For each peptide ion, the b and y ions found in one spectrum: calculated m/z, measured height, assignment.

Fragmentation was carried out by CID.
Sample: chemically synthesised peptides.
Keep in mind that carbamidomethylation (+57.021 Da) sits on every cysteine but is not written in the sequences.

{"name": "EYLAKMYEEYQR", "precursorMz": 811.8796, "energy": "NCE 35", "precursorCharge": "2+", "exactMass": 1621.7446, "peaks": [[293.113, 7, "b2"], [303.178, 2, "y2"], [406.197, 8, "b3"], [444.198, 4, "y6 2+"], [450.220, 7, "b7 2+"], [466.241, 22, "y3"], [477.234, 7, "b4"], [509.719, 2, "y7 2+"], [514.742, 5, "b8 2+"], [573.766, 15, "y8 2+"], [579.263, 2, "b9 2+"], [595.283, 36, "y4"], [605.329, 5, "b5"], [609.285, 85, "y9 2+"], [665.827, 36, "y10 2+"], [724.326, 31, "y5"], [736.370, 29, "b6"], [747.358, 39, "y11 2+"], [887.389, 83, "y6"], [899.433, 4, "b7"], [1018.430, 100, "y7"], [1028.476, 10, "b8"], [1146.525, 38, "y8"], [1157.518, 5, "b9"], [1217.562, 21, "y9"], [1320.582, 3, "b10"], [1330.646, 3, "y10"], [1448.640, 7, "b11"], [1493.709, 1, "y11"]]}

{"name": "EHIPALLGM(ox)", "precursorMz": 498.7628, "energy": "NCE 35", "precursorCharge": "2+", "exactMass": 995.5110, "peaks": [[166.053, 16, "y1"], [223.075, 67, "y2"], [267.109, 3, "b2"], [336.159, 54, "y3"], [380.193, 22, "b3"], [387.729, 1, "b7 2+"], [416.240, 2, "b8 2+"], [434.241, 1, "y8 2+"], [449.243, 12, "y4"], [477.246, 1, "b4"], [520.280, 1, "y5"], [548.283, 10, "b5"], [617.333, 21, "y6"], [661.367, 52, "b6"], [730.417, 3, "y7"], [774.451, 100, "b7"], [831.472, 27, "b8"], [867.476, 1, "y8"]]}

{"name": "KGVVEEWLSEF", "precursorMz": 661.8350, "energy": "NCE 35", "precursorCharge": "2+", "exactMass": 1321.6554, "peaks": [[186.124, 1, "b2"], [257.155, 1, "b5 2+"], [285.192, 3, "b3"], [295.129, 8, "y2"], [382.161, 21, "y3"], [384.261, 12, "b4"], [414.716, 1, "b7 2+"], [471.258, 14, "b8 2+"], [495.245, 14, "y4"], [513.303, 16, "b5"], [514.774, 13, "b9 2+"], [579.295, 45, "b10 2+"], [642.346, 14, "b6"], [681.324, 9, "y5"], [810.367, 6, "y6"], [828.425, 27, "b7"], [939.409, 7, "y7"], [941.509, 100, "b8"], [1028.541, 47, "b9"], [1038.478, 2, "y8"], [1137.546, 1, "y9"], [1157.584, 54, "b10"], [1194.568, 1, "y10"]]}

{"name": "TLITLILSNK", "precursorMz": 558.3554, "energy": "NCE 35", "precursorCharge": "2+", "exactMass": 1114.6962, "peaks": [[215.139, 39, "b2"], [261.156, 11, "y2"], [328.223, 20, "b3"], [344.224, 1, "y6 2+"], [348.188, 67, "y3"], [394.747, 1, "y7 2+"], [429.271, 12, "b4"], [451.289, 17, "y8 2+"], [461.272, 34, "y4"], [542.355, 22, "b5"], [574.356, 44, "y5"], [655.439, 37, "b6"], [687.440, 18, "y6"], [768.523, 37, "b7"], [788.488, 70, "y7"], [855.555, 9, "b8"], [901.572, 100, "y8"], [969.598, 2, "b9"], [1014.656, 1, "y9"]]}

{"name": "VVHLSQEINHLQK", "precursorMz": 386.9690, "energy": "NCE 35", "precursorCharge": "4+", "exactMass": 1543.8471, "peaks": [[138.089, 1, "y2 2+"], [147.113, 1, "y1"], [168.605, 1, "b3 2+"], [194.631, 1, "y3 2+"], [199.144, 2, "b2"], [225.147, 1, "b4 2+"], [251.485, 1, "y6 3+"], [263.161, 2, "y4 2+"], [268.663, 5, "b5 2+"], [275.171, 1, "y2"], [294.500, 1, "y7 3+"], [320.182, 4, "y5 2+"], [332.692, 6, "b6 2+"], [336.203, 8, "b3"], [337.186, 3, "y8 3+"], [366.196, 3, "y9 3+"], [376.724, 21, "y6 2+"], [388.255, 1, "y3"], [397.214, 3, "b7 2+"], [403.891, 5, "y10 3+"], [424.235, 2, "b11 3+"], [441.246, 28, "y7 2+"], [449.577, 28, "y11 3+"], [453.756, 1, "b8 2+"], [466.921, 4, "b12 3+"], [482.600, 100, "y12 3+"], [505.275, 9, "y8 2+"], [510.777, 1, "b9 2+"], [525.314, 2, "y4"], [536.319, 4, "b5"], [548.791, 9, "y9 2+"], [579.307, 2, "b10 2+"], [605.333, 10, "y10 2+"], [635.849, 1, "b11 2+"], [639.357, 3, "y5"], [664.378, 2, "b6"], [752.441, 1, "y6"], [793.420, 1, "b7"], [881.484, 1, "y7"]]}

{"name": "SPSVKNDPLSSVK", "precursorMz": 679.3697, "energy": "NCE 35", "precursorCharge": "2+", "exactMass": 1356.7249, "peaks": [[246.181, 1, "y2"], [272.124, 2, "b3"], [307.169, 1, "b6 2+"], [315.695, 1, "y6 2+"], [333.213, 4, "y3"], [364.682, 1, "b7 2+"], [371.193, 5, "b4"], [373.208, 1, "y7 2+"], [413.209, 1, "b8 2+"], [420.245, 6, "y4"], [430.230, 1, "y8 2+"], [469.751, 2, "b9 2+"], [494.277, 12, "y9 2+"], [499.287, 6, "b5"], [513.267, 2, "b10 2+"], [533.329, 2, "y5"], [543.811, 20, "y10 2+"], [556.783, 1, "b11 2+"], [587.327, 51, "y11 2+"], [606.317, 1, "b12 2+"], [613.330, 5, "b6"], [630.382, 100, "y6"], [635.854, 11, "y12 2+"], [728.357, 70, "b7"], [745.409, 10, "y7"], [825.410, 1, "b8"], [859.452, 45, "y8"], [938.494, 5, "b9"], [987.547, 32, "y9"], [1025.526, 5, "b10"], [1086.615, 10, "y10"], [1112.558, 4, "b11"], [1173.647, 7, "y11"], [1211.627, 7, "b12"]]}

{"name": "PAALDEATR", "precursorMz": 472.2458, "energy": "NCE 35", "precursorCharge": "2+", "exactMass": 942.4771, "peaks": [[169.097, 26, "b2"], [175.119, 2, "y1"], [238.627, 1, "y4 2+"], [240.134, 34, "b3"], [276.167, 4, "y2"], [296.140, 1, "y5 2+"], [347.204, 12, "y3"], [353.218, 18, "b4"], [388.201, 1, "y7 2+"], [468.245, 1, "b5"], [476.246, 2, "y4"], [591.273, 60, "y5"], [597.288, 3, "b6"], [668.325, 2, "b7"], [704.357, 42, "y6"], [769.373, 1, "b8"], [775.394, 100, "y7"], [846.432, 25, "y8"]]}

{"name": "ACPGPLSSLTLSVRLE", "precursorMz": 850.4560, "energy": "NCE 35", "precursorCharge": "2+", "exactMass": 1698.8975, "peaks": [[261.145, 1, "y2"], [329.128, 1, "b3"], [386.149, 1, "b4"], [417.246, 3, "y3"], [465.785, 1, "y8 2+"], [483.202, 1, "b5"], [516.314, 1, "y4"], [596.286, 1, "b6"], [603.346, 5, "y5"], [609.359, 1, "y11 2+"], [657.885, 1, "y12 2+"], [683.318, 1, "b7"], [686.396, 1, "y13 2+"], [716.430, 2, "y6"], [720.387, 2, "b14 2+"], [734.922, 100, "y14 2+"], [770.350, 1, "b8"], [776.929, 2, "b15 2+"], [814.937, 1, "y15 2+"], [817.478, 2, "y7"], [883.434, 1, "b9"], [930.562, 1, "y8"], [984.482, 1, "b10"], [1017.594, 2, "y9"], [1097.566, 2, "b11"], [1104.626, 3, "y10"], [1184.598, 1, "b12"], [1217.710, 1, "y11"], [1283.666, 1, "b13"], [1314.763, 2, "y12"], [1371.784, 1, "y13"], [1439.767, 1, "b14"], [1468.837, 6, "y14"]]}